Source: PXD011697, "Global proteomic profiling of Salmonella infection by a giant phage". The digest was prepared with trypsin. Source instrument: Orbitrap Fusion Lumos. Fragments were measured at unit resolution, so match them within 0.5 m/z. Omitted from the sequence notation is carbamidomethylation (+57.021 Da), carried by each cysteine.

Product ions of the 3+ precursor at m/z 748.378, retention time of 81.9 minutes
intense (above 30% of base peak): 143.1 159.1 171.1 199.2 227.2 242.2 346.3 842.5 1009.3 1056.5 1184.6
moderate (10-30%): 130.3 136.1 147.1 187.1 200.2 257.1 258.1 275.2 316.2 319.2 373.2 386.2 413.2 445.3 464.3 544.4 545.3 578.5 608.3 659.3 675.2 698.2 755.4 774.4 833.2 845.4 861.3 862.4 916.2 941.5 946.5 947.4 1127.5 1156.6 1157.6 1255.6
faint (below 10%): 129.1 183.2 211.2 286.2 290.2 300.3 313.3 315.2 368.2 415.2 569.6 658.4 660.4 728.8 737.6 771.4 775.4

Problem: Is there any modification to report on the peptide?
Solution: No.

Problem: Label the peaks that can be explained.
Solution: 199.2 is a2+; 159.1 is immonium W; 346.3 is y3+; 1009.3 is y17++; 227.2 is b2+; 1184.6 is b9+; 1056.5 is y18-H2O++; 946.5 is y9+; 1156.6 is y11+; 445.3 is y4+; 774.4 is y7+; 845.4 is y8+; 413.2 is b3+; 916.2 is y16++; 1157.6 is y11+ iso1; 659.3 is y6+; 258.1 is y2-NH3+; 136.1 is immonium Y; 275.2 is y2+; 147.1 is y1+; 947.4 is y9+ iso1; 129.1 is y1-H2O+; 775.4 is y7+ iso1; 728.8 is y13++

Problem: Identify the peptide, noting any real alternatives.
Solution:
1. LLWMQDHYPLTADDVVAQK, very high, 99%

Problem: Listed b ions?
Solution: b2, b3 and b9.